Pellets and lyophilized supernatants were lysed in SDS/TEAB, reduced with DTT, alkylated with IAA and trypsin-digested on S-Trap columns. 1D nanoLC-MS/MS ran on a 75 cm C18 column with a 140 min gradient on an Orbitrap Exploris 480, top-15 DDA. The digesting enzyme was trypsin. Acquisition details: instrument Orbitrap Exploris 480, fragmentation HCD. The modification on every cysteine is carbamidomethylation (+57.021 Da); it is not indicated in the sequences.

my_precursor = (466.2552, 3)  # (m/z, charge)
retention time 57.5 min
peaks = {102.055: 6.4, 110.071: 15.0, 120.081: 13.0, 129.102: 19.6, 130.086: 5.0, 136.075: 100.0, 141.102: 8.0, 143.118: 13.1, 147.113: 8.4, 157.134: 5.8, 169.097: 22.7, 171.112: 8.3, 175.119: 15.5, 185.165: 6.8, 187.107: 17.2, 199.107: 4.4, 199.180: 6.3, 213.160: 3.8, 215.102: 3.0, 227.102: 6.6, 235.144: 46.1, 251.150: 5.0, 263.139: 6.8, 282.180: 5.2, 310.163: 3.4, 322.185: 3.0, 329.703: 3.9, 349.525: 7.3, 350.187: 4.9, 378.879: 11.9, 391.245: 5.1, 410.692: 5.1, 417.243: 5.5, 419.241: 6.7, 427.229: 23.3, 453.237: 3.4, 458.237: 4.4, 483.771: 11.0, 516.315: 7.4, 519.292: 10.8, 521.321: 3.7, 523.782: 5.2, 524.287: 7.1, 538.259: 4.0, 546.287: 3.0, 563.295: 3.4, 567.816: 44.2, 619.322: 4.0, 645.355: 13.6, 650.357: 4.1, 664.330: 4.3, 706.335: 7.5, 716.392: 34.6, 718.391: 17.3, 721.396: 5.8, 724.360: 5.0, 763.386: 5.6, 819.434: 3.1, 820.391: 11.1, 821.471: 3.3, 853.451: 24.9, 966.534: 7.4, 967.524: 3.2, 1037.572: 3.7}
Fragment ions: 175.119 y1 +R; 417.243 y3 +LE; 516.315 y4 +V; 645.355 y5 +E; 716.392 y6 +A; 853.451 y7 +H; 427.229 y7++; 966.534 y8 +L; 483.771 y8++; 1037.572 y9 +A; 519.292 y9++; 567.816 y10++ +P; 378.879 y10+++; 263.139 b2 +VY; 350.187 y6-NH3++; 235.144 a2; 141.102 int(PA-CO); 169.097 int(PA); 185.165 int(VL-CO); 213.160 int(VL); 251.150 int(LH); 282.180 int(PAL); 322.185 int(ALH); 419.241 int(PALH); 619.322 int(PALHAE); 102.055 immonium E; 110.071 immonium H; 136.075 immonium Y
Call: VYPALHAEVLER [99%]
Elemental formula: C64H101N17O18 | Precursor error: -5.2 ppm | Explained intensity: 66% | Backbone bonds with an ion: 9 of 11 | Precursor neutral mass: 1395.744 Da | Residues the ladder does not order: V1-Y2, L10-E11